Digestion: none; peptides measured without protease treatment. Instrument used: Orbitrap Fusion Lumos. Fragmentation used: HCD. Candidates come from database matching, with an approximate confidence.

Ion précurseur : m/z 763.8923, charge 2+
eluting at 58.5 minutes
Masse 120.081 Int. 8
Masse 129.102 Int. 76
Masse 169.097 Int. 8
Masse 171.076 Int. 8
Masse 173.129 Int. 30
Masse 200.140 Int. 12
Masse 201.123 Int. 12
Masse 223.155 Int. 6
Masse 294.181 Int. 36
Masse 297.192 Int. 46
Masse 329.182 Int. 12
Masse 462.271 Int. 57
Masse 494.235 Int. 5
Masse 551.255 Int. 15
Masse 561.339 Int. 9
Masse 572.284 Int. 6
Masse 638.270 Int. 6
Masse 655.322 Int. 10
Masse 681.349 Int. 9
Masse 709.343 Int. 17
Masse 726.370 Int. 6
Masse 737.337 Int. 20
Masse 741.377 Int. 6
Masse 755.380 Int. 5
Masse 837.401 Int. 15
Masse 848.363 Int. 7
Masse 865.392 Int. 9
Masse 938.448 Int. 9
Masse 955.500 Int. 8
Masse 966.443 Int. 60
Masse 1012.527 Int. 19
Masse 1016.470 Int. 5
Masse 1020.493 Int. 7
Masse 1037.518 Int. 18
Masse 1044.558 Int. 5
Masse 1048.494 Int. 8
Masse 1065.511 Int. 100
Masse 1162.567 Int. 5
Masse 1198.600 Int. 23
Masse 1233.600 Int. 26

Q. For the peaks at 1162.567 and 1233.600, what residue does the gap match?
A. The peaks are 71.033 apart, matching alanine (A) with residue mass 71.037.

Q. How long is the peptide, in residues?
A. Residues: 13.

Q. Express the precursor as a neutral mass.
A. Using (m/z − 1.00728) × 2, the mass is 1525.770 Da.

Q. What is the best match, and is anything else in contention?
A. SLQWGHQEVPAKF
Probability: 99%

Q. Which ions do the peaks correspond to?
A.
120.08 → imm(F)
169.10 → internal PA
173.13 → a2+
200.14 → internal AK
201.12 → b2+
294.18 → y2+
297.19 → internal PAK
329.18 → b3+
462.27 → y4+
494.24 → internal HQEV
561.34 → y5+
572.28 → b5+
655.32 → y11-NH3++
681.35 → b12++
709.34 → b6+
755.38 → precursor-NH3++
837.40 → b7+
938.45 → a8+
955.50 → y8+
966.44 → b8+
1012.53 → y9+
1037.52 → a9+
1048.49 → b9-NH3+
1065.51 → b9+
1162.57 → b10+
1198.60 → y10+
1233.60 → b11+